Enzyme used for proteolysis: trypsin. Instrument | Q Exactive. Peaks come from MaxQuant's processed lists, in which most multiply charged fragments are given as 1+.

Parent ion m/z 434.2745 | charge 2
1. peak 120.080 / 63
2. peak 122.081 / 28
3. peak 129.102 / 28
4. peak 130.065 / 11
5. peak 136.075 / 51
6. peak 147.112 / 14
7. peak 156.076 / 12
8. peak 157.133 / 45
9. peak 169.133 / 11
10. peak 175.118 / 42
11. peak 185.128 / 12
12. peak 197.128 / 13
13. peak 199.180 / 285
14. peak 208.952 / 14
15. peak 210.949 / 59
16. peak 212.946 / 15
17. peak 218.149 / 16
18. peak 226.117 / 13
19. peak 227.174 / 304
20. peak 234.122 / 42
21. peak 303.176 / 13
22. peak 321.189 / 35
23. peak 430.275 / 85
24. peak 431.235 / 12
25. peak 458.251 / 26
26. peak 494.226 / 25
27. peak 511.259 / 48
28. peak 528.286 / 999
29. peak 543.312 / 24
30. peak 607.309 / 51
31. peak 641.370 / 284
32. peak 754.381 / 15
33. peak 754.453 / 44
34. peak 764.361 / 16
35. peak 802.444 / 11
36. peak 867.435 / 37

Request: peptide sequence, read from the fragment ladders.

From precursor m/z 434.2745 and charge 2+, the neutral mass comes to 866.534 Da.

y-ion series, C-terminus onward, starting at 19.018 (water plus a proton):
y1 175.118: +156.100 = R
y2 303.176: +128.058 = Q
y3 431.235: +128.059 = Q
y4 528.286: +97.051 = P
y5 641.370: +113.084 = L/I
y6 754.453: +113.083 = L/I
The whole peptide (MH+) lies 113.09 above the last y ion, matching L/I

The peptide in the match is LLIPQQR, at 866.534 Da by calculation. Telling L from I takes more than these masses.

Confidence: confident, 99%
Peak annotations: [(175.12, "y1+"), (303.18, "y2+"), (431.24, "y3+"), (528.29, "y4+"), (641.37, "y5+"), (321.19, "y5++"), (754.45, "y6+"), (227.17, "b2+"), (511.26, "y4-NH3+"), (199.18, "a2+"), (226.12, "PQ internal")]